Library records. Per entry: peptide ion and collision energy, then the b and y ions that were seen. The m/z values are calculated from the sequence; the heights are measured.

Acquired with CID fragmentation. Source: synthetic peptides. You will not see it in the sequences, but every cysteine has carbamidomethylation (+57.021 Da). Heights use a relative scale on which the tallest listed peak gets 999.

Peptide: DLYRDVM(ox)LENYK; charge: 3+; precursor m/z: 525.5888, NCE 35
229.118	76	b2
277.134	1	y4++
310.176	4	y2
333.676	15	y5++
381.693	38	b6++
392.182	7	b3
407.194	54	y6++
424.219	18	y3
455.210	101	b7++
456.728	41	y7++
511.752	28	b8++
514.242	28	y8++
548.283	4	b4
553.262	48	y4
576.274	11	b9++
592.292	81	y9++
633.295	6	b10++
663.310	26	b5
666.346	121	y5
673.824	999	y10++
714.827	7	b11++
730.366	3	y11++
762.378	40	b6
813.381	60	y6
909.413	12	b7
912.450	1	y7
1022.498	1	b8
1027.476	1	y8
1265.583	1	b10

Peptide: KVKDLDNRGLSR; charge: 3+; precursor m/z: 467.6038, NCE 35
175.119	11	y1
228.171	10	b2
236.150	1	b4++
262.151	3	y2
292.692	1	b5++
294.682	4	y5++
350.205	2	b6++
351.704	999	y6++
356.266	8	b3
375.235	2	y3
407.227	4	b7++
409.217	6	y7++
432.257	23	y4
465.759	3	y8++
471.293	2	b4
485.277	6	b8++
523.273	56	y9++
570.330	10	b10++
584.377	5	b5
587.320	278	y10++
588.358	24	y5
613.846	8	b11++
636.855	185	y11++
699.404	180	b6
702.401	6	y6
813.446	1	b7
817.427	1	y7
930.512	1	y8
1026.569	1	b9
1045.538	1	y9

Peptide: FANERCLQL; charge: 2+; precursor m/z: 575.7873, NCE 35
219.113	32	b2
260.160	59	y2
309.653	1	b5++
333.156	15	b3
345.192	2	y5++
373.245	14	y3
389.669	4	b6++
446.211	48	b7++
462.198	21	b4
466.735	54	y7++
510.240	999	b8++
533.275	25	y4
618.299	54	b5
689.376	40	y5
778.330	34	b6
818.419	25	y6
891.414	253	b7
932.462	67	y7
1003.499	8	y8
1019.473	24	b8

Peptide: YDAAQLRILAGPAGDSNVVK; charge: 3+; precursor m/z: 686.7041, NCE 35
230.150	2	y4++
246.181	20	y2
279.098	82	b2
331.179	3	y6++
345.250	7	y3
350.135	46	b3
359.690	1	y7++
395.209	3	y8++
409.711	29	b7++
421.172	27	b4
443.735	999	y9++
459.293	20	y4
466.253	68	b8++
472.246	348	y10++
507.764	128	y11++
522.795	131	b9++
546.325	63	y5
549.230	63	b5
558.314	168	b10++
564.306	87	y12++
620.848	29	y13++
635.351	25	b12++
661.352	94	y6
662.314	80	b6
670.870	116	b13++
698.899	150	y14++
699.380	150	b14++
718.373	372	y7
755.441	181	y15++
756.894	40	b15++
789.410	148	y8
800.410	25	b16++
818.416	60	b7
819.470	246	y16++
854.989	174	y17++
857.431	10	b17++
886.463	526	y9
890.507	380	y18++
906.966	80	b18++
931.500	98	b8
943.484	450	y10
948.021	49	y19++
956.500	113	b19++
1014.521	322	y11
1044.584	119	b9
1115.621	237	b10
1127.605	19	y12
1172.642	287	b11
1240.690	3	y13
1269.695	1	b12
1340.732	1	b13

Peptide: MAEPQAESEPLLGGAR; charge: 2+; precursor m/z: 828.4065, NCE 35
246.156	2	y2
303.178	6	y3
332.127	18	b3
360.199	51	y4
429.180	3	b4
450.251	1	y9++
473.283	24	y5
550.291	7	y11++
557.239	20	b5
586.367	5	y6
614.320	9	y12++
628.276	49	b6
662.846	999	y13++
683.420	229	y7
727.368	77	y14++
757.319	82	b7
762.886	7	y15++
812.462	62	y8
844.351	17	b8
899.495	149	y9
973.393	91	b9
1028.537	106	y10
1070.446	2	b10
1099.574	142	y11
1183.530	16	b11
1227.633	8	y12
1296.614	40	b12
1324.686	86	y13
1353.635	8	b13
1410.657	4	b14
1453.728	4	y14
1481.694	11	b15
1524.765	1	y15

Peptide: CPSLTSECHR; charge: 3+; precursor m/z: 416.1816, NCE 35
156.593	19	y2++
175.119	74	y1
236.608	279	y3++
258.091	92	b2
301.129	65	y4++
312.178	131	y2
344.645	366	y5++
345.123	366	b3
395.169	999	y6++
451.711	211	y7++
458.207	54	b4
472.209	317	y3
495.227	885	y8++
536.713	36	b9++
543.753	434	y9++
559.254	83	b5
601.251	102	y4
646.286	26	b6
688.283	111	y5
775.329	33	b7
789.331	48	y6
902.415	2	y7
935.360	11	b8
989.447	5	y8

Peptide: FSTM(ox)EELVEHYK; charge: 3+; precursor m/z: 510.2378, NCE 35
147.113	2	y1
224.121	10	y3++
235.108	97	b2
288.642	9	y4++
310.176	58	y2
336.155	4	b3
338.177	54	y5++
394.719	51	y6++
447.235	50	y3
459.240	26	y7++
483.191	60	b4
523.761	31	y8++
576.278	202	y4
597.279	113	y9++
610.269	45	b10++
612.233	25	b5
647.803	999	y10++
675.346	163	y5
691.319	782	y11++
691.800	782	b11++
741.276	77	b6
788.430	54	y6
854.360	60	b7
917.473	14	y7
953.428	6	b8
1046.515	14	y8
1082.471	4	b9
1193.551	1	y9
1219.530	1	b10

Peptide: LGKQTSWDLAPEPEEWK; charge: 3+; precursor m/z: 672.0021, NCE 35
231.621	1	y3++
264.661	1	b5++
296.142	1	y4++
299.208	15	b3
333.192	33	y2
344.669	11	y5++
401.216	8	b7++
409.190	1	y6++
427.266	9	b4
457.716	652	y7++
458.730	103	b8++
462.235	8	y3
493.235	89	y8++
515.272	46	b9++
528.314	56	b5
549.777	11	y9++
550.790	489	b10++
591.277	6	y4
599.317	26	b11++
615.346	27	b6
663.838	49	b12++
688.330	159	y5
700.330	9	y11++
712.364	5	b13++
743.846	7	y12++
776.886	7	b14++
794.370	1	y13++
801.425	23	b7
817.373	21	y6
841.407	43	b15++
858.399	4	y14++
914.425	999	y7
916.452	140	b8
922.447	2	y15++
934.447	25	b16++
950.957	5	y16++
985.463	70	y8
1029.536	38	b9
1098.547	14	y9
1100.573	273	b10
1197.626	1	b11
1213.573	3	y10
1326.669	3	b12
1399.653	1	y11

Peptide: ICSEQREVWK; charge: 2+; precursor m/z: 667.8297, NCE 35
274.122	82	b2
333.192	313	y2
359.206	10	y5++
361.154	20	b3
387.682	16	b6++
423.235	29	y6++
432.261	130	y3
452.203	95	b7++
487.756	49	y7++
490.197	52	b4
501.737	65	b8++
531.272	104	y8++
561.303	43	y4
594.777	103	b9++
611.288	412	y9++
618.255	114	b5
717.404	386	y5
774.356	44	b6
845.463	155	y6
903.399	290	b7
974.505	225	y7
1002.467	999	b8
1061.537	411	y8
1188.547	618	b9
1221.568	22	y9

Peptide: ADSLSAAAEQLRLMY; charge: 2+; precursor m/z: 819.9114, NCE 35
274.103	6	b3
313.122	69	y2
387.187	6	b4
426.206	60	y3
474.219	12	b5
512.268	2	y8++
545.257	28	b6
582.307	326	y4
583.305	73	y10++
607.312	410	b12++
616.294	44	b7
626.821	252	y11++
663.854	920	b13++
683.363	37	y12++
687.331	50	b8
695.391	129	y5
726.879	7	y13++
729.375	999	b14++
784.393	8	y14++
823.449	3	y6
944.432	62	b10
952.492	141	y7
1023.529	160	y8
1057.516	188	b11
1094.566	103	y9
1165.603	46	y10
1213.617	344	b12
1252.635	57	y11
1326.701	310	b13
1365.719	1	y12
1452.752	1	y13
1457.742	12	b14

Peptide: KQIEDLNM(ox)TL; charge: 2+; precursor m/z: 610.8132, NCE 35
233.150	243	y2
257.161	31	b2
364.203	7	b6++
370.245	220	b3
380.185	118	y3
421.224	14	b7++
494.228	665	y4
494.742	665	b8++
499.287	352	b4
545.266	999	b9++
614.314	9	b5
722.339	217	y6
727.398	557	b6
841.441	203	b7
851.382	239	y7
964.466	89	y8
988.477	546	b8
1089.525	75	b9
1092.524	7	y9

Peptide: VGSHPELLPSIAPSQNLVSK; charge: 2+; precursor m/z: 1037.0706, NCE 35
333.213	7	y3
381.188	53	b4
446.297	10	y4
478.241	7	b5
509.272	2	b10++
560.340	16	y5
565.814	5	b11++
572.322	7	y11++
601.332	3	b12++
607.283	33	b6
677.390	13	y13++
688.399	13	y6
693.375	12	b14++
720.367	118	b7
757.404	5	b15++
775.431	14	y7
798.454	11	y15++
814.426	18	b16++
833.452	599	b8
846.980	45	y16++
870.968	48	b17++
872.484	310	y8
915.510	56	y17++
920.502	39	b18++
930.504	24	b9
943.521	231	y9
959.026	22	y18++
964.018	19	b19++
987.536	11	y19++
1017.536	19	b10
1056.605	22	y10
1130.620	135	b11
1143.637	31	y11
1201.658	324	b12
1240.690	999	y12
1298.710	9	b13
1353.774	172	y13
1385.742	17	b14
1466.858	44	y14
1513.801	15	b15
1595.900	18	y15
1627.844	10	b16
1692.953	231	y16
1740.928	24	b17
1839.996	34	b18
1927.028	1	b19

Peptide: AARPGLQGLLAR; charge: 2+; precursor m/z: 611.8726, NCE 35
175.119	34	y1
246.156	19	y2
283.674	6	b6++
299.183	261	b3
329.206	4	y6++
359.240	21	y3
376.214	29	b8++
396.235	31	b4
414.259	12	y8++
432.756	78	b9++
453.257	24	b5
462.785	161	y9++
472.324	21	y4
489.298	35	b10++
524.817	33	b11++
529.346	98	y5
540.835	38	y10++
566.341	43	b6
576.354	24	y11++
657.404	83	y6
694.399	45	b7
751.421	62	b8
770.488	43	y7
827.510	58	y8
864.505	169	b9
924.562	999	y9
977.589	161	b10
1048.626	250	b11